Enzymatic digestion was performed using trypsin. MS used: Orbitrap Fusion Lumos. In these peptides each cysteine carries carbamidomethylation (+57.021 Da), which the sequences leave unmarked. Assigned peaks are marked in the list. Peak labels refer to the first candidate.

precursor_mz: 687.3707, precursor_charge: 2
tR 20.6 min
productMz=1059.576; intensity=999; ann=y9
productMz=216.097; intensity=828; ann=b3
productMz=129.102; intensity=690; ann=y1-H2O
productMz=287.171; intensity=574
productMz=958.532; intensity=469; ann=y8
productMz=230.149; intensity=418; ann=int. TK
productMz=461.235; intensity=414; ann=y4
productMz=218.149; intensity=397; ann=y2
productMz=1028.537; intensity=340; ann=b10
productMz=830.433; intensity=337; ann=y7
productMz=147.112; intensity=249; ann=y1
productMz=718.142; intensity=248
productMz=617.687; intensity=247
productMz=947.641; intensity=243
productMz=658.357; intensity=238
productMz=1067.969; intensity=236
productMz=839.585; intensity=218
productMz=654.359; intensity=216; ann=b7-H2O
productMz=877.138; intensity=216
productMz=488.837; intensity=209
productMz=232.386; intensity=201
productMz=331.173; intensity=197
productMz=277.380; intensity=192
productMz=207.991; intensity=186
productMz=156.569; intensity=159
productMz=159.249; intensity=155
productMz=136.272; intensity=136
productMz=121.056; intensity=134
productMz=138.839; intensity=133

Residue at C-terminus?
K, that is, lysine.

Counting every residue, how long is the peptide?
13 amino acid residues.

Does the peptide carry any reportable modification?
Modifications to report: none.

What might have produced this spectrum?
TGGVTKQQLDQAK
Conf.: 0.99
Other contenders: -